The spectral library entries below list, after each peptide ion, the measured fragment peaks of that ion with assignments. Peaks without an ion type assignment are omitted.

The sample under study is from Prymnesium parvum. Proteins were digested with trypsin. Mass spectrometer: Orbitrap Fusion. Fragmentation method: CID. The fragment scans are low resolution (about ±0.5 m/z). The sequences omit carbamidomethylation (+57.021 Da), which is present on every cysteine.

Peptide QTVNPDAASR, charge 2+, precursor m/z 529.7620
(230.16 25) [b2], (262.13 46) [y2],
(311.27 82) [b3-H2O], (329.20 26) [b3],
(333.15 36) [y3], (365.80 43) [y7 2+],
(426.22 167) [b4-NH3], (443.22 40) [b4],
(520.77 999) [precursor-H2O 2+], (616.36 421) [y6],
(709.44 20) [b7-NH3], (730.40 84) [y7],
(829.52 67) [y8]
Chance of being right: 99%

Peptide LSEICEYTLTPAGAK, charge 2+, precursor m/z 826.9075
(312.20 82) [b3-H2O], (330.26 65) [b3],
(415.20 91) [a4], (443.31 840) [y5 or b4],
(544.35 999) [y6], (603.37 90) [b5],
(657.45 133) [y7], (758.45 610) [y8],
(817.90 518) [precursor-H2O 2+], (877.49 110) [b7-H2O],
(895.55 88) [b7], (921.60 224) [y9],
(978.36 123) [b8-H2O], (996.53 72) [b8],
(1032.61 89) [y10-H2O], (1050.57 246) [y10],
(1091.64 364) [b9-H2O], (1109.52 344) [b9],
(1210.62 900) [y11], (1378.57 113) [b12]
Chance of being right: 99%

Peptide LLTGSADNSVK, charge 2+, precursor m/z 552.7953
(199.22 178) [a2], (227.19 182) [b2],
(328.22 78) [b3], (430.75 44) [y9-H2O 2+],
(439.69 138) [y9 2+], (472.28 26) [b5],
(543.86 999) [precursor-H2O 2+], (562.24 23) [y5],
(633.30 44) [y6], (634.39 12) [y6 iso1],
(720.37 45) [y7], (721.33 21) [y7 iso1],
(777.39 128) [y8], (778.36 50) [y8 iso1],
(878.46 603) [y9], (879.40 255) [y9 iso1]
Chance of being right: 99%

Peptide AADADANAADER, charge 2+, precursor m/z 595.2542
(258.17 328) [b3], (304.10 423) [y2],
(329.17 279) [b4], (419.18 467) [y3],
(431.33 285) [y8 2+], (444.18 282) [b5],
(472.17 120) [y4-H2O], (490.19 494) [y4],
(497.18 123) [b6-H2O], (515.10 281) [b6],
(524.24 421) [y10 2+], (561.18 561) [y5],
(586.15 999) [precursor-H2O 2+], (675.32 663) [y6],
(676.35 282) [y6 iso1], (683.14 229) [b8-NH3],
(746.34 694) [y7], (747.42 132) [y7 iso1],
(754.35 156) [b9-NH3], (771.43 206) [b9],
(861.34 500) [y8], (862.38 310) [y8 iso1],
(1047.43 291) [y10]
Chance of being right: 99%